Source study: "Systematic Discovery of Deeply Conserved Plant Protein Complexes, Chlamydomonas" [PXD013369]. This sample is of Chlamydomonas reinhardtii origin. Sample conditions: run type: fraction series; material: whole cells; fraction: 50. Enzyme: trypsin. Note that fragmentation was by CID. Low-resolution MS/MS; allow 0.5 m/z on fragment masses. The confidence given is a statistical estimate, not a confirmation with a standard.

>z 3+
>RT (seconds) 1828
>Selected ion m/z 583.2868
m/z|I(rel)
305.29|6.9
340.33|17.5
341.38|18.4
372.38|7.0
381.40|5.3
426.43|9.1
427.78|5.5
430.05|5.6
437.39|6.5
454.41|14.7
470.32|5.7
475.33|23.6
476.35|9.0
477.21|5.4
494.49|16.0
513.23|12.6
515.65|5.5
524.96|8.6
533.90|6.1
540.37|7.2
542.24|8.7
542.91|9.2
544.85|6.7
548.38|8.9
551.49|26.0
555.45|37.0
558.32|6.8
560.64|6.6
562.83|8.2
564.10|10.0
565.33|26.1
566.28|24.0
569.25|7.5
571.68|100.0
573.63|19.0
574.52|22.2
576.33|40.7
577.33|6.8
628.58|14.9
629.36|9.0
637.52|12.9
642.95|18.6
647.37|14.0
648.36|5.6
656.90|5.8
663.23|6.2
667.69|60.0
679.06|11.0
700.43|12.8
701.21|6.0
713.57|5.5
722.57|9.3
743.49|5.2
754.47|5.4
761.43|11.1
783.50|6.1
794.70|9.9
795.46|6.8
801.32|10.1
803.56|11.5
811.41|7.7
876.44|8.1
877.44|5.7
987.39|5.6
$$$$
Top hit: AAMAHFATADNATGLSAK
Reliability: 99%
PTMs: none | Calculated mass: 1746.8359 Da | Error: +1.5 ppm | Backbone bonds with an ion: 8 of 17 | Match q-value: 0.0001 | Protein match: DAAF9 N-terminal domain-containing protein (CHLRE_11g467556v5, A0A2K3D7A4) | Protein's organism: Chlamydomonas reinhardtii
Fragment annotation:
- y6, 576.33
- b11 2+ or y12-H2O 2+, 551.49
- y5, 475.33
- b10 2+, 494.49
- y7, 647.37
- b13 2+, 637.52
- b7, 700.43
- y16 2+, 803.56
- y8, 761.43
- b8 or b17 2+, 801.32
- b15 2+, 722.57
- y5 iso1, 476.35
- b11-H2O 2+, 542.24
- y11 2+, 524.96
- y9, 876.44
- y3, 305.29
- y6-H2O, 558.32
- y6 iso1, 577.33
- y9 iso1, 877.44
- b10, 987.39
- y7 iso1, 648.36
- y8-H2O, 743.49